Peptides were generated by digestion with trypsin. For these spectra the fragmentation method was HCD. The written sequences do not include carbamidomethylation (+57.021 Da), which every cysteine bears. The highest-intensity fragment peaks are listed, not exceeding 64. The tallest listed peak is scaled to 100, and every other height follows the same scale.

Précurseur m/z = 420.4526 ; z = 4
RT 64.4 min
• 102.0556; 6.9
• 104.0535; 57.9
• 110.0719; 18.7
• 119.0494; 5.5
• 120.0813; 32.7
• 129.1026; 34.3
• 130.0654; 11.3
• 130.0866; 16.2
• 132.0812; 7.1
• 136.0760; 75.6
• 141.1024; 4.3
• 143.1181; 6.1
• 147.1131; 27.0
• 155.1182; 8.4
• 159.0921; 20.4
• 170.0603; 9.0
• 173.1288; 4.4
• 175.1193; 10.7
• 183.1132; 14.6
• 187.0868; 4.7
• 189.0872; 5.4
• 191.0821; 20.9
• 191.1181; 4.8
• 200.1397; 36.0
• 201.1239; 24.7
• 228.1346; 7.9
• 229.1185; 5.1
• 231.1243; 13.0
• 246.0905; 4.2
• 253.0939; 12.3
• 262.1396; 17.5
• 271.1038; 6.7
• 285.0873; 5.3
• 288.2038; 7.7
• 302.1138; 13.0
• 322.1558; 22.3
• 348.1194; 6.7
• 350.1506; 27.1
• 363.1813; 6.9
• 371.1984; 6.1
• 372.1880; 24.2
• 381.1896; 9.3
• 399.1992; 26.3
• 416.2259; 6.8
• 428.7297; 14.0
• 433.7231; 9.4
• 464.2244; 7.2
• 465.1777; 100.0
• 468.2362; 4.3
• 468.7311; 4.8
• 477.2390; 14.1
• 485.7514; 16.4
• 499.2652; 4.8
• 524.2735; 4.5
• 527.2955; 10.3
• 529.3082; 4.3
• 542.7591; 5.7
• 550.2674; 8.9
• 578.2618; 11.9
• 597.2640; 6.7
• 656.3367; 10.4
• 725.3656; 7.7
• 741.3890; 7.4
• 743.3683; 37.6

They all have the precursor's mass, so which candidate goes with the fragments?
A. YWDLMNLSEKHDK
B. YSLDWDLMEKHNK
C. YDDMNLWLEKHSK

Which one? A, YWDLMNLSEKHDK. Matches among the b and y ions: 12 for A, 1 for B and 2 for C.

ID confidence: very strong, 99%
Labelled peaks:
* 465.18 = b3+
* 136.08 = immonium Y
* 104.05 = immonium M
* 743.37 = y6+
* 200.14 = int NL-CO
* 129.10 = y1-H2O+
* 350.15 = b2+
* 147.11 = y1+
* 399.20 = y3+
* 201.12 = int LS
* 372.19 = y6++
* 322.16 = a2+
* 159.09 = immonium W
* 110.07 = immonium H
* 262.14 = y2+
* 485.75 = y8++
* 130.09 = y1-NH3+
* 183.11 = int LS-H2O
* 477.24 = y8-NH3++
* 428.73 = y7++
* 302.11 = int WD
* 253.09 = int HD
* 578.26 = b4+
* 656.34 = y5+
* 527.30 = y4+
* 381.19 = y3-H2O+
* 550.27 = a4+
* 228.13 = int NL
* 725.37 = y6-H2O+
* 102.06 = immonium E
* 363.18 = y6-H2O++
* 542.76 = y9-NH3++
* 229.12 = int DL
* 173.13 = int LS-CO
* 246.09 = int MN